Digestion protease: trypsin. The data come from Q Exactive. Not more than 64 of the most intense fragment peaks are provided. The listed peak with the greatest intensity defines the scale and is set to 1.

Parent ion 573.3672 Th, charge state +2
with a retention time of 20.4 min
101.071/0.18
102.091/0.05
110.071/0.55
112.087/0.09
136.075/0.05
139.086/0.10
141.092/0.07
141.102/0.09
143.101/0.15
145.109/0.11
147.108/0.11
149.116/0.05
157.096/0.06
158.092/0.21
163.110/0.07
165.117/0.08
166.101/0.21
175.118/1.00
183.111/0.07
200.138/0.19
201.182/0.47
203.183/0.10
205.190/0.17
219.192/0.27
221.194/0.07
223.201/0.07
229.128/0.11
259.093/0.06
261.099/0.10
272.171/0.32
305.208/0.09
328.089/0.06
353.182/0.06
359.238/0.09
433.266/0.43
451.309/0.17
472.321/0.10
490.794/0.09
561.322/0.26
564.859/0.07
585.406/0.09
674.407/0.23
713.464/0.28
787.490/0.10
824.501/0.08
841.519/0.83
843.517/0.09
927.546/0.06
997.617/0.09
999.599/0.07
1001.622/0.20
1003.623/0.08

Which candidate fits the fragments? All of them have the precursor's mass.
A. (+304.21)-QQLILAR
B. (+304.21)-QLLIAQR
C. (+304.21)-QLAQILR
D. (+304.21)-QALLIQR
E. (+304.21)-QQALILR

Answer: A
Matching the b and y ions to the spectrum gives 9 for A, 3 for B, 3 for C, 3 for D and 5 for E.

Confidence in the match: 95%
What each peak is: Imm-Q (101.071), Imm-R-NH3 (112.087), y1-NH3+ (158.092), y1+ (175.118), y2-NH3+ (229.128), cleaved tag (305.208), y3+ (359.238), b1+ (433.266), y4+ (472.321), b2+ (561.322), precursor-NH3++ (564.859), y5+ (585.406), b3+ (674.407), y6+ (713.464), b4+ (787.490)